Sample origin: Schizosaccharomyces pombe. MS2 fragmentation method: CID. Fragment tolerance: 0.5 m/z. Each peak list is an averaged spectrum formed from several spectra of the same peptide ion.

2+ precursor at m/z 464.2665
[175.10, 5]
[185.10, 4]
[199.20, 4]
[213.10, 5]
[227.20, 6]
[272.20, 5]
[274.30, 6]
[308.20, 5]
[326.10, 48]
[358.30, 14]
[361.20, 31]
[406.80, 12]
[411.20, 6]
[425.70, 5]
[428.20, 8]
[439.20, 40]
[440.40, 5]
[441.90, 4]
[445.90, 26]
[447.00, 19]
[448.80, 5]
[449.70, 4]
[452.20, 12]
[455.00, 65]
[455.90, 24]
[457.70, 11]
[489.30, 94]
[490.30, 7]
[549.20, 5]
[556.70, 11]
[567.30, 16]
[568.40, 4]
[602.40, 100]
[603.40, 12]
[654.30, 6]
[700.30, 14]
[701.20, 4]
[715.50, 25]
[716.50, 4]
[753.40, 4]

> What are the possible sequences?
DPILQSVR (confidence 0.99)

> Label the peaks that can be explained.
y5	602.40
y4	489.30
prec-H2O++	455.00
b3	326.10
b4	439.20
y3	361.20
y6	715.50
b5	567.30
y6++	358.30
y5 isotope	603.40
y7++	406.80
y4 isotope	490.30
y2	274.30
b6	654.30
a4	411.20
b2	213.10
y1	175.10
b5-H2O	549.20
b3-H2O	308.20
b4 isotope	440.40
y6 isotope	716.50
a2	185.10
b7	753.40
b5 isotope	568.40

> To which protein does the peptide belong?
Nicotinamidase (pnc1, Q9USS0), residues 211 to 218.

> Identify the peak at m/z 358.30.
The identity of the m/z 358.30 peak is y6++: the last 6 residues (ILQSVR), charge 2+.